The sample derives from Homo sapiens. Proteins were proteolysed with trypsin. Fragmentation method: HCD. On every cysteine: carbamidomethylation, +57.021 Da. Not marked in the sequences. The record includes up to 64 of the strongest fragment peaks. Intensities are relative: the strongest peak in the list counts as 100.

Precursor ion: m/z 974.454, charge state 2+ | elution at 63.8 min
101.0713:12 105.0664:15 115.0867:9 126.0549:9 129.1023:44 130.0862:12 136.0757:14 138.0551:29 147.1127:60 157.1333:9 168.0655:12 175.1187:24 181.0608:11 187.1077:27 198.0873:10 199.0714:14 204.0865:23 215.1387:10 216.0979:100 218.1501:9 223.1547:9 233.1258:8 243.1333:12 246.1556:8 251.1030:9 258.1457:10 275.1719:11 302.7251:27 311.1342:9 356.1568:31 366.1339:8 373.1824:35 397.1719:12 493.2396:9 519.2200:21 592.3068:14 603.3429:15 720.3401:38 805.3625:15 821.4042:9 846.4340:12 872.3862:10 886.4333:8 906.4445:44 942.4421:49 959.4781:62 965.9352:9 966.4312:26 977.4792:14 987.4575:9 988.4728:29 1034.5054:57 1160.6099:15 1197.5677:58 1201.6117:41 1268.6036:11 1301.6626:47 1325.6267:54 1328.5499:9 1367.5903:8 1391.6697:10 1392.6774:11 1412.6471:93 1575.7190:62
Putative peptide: SQR[Deamidated]YSGAYGASVSDEELK, probability 0.99
Monoisotopic mass: 1946.8858 Da | Matched intensity: 61% | Backbone bonds with an ion: 11 of 17 | Species: Homo sapiens | Measured neutral mass: 1946.893 Da
Identified fragments: y1 (147.1127), y6 (720.3401), y8 (906.4445), y9 (977.4792), y10 (1034.5054), y11 (1197.5677), y12 (1268.6036), y13 (1325.6267), y14 (1412.6471), y15 (1575.7190), b2 (216.0979), b3 (373.1824), y1-H2O (129.1023), y1-NH3 (130.0862), y9-H2O (959.4781), b2-H2O (198.0873), b2-NH3 (199.0714), b3-NH3 (356.1568), b4-NH3 (519.2200), p-NH3^2+ (965.9352), int(SV) (187.1077), int(EL-CO) (215.1387), int(EL) (243.1333), int(YS) (251.1030), int(ASV) (258.1457), immonium Q (101.0713), immonium Y (136.0757)